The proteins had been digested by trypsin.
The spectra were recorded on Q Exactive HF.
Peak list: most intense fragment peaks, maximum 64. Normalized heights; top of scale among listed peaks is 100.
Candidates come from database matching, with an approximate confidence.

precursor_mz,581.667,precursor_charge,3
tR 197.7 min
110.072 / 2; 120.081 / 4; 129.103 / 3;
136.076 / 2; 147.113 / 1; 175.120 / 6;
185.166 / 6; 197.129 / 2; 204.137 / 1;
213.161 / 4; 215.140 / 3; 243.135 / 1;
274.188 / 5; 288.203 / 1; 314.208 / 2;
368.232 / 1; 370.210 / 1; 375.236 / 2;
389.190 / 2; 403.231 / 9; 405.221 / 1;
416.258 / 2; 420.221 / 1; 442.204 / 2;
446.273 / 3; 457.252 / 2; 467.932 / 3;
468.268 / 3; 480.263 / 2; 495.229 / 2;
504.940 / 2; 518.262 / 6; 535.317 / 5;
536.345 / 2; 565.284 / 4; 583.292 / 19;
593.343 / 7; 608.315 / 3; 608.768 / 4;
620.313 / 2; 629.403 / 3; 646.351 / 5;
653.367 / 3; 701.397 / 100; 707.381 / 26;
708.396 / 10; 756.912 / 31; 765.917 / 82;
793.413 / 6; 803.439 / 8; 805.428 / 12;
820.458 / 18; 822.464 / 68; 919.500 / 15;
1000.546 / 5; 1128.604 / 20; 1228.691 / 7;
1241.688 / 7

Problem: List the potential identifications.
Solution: VLEPLRELFKDEVR
Match confidence: firm, 99%

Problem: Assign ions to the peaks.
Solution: 175.12: y1 +R; 274.19: y2 +V; 403.23: y3 +E; 518.26: y4 +D; 646.35: y5 +K; 793.41: y6 +F; 701.40: y11^2; 467.93: y11^3; 765.92: y12^2 +E; 822.46: y13^2 +L; 213.16: b2 +VL; 756.91: y12-H2O^2; 820.46: b7-NH3; 185.17: a2; 314.21: a3; 215.14: int(LE-CO); 243.14: int(LE); 120.08: Imm-F; 468.27: y11^3 isotope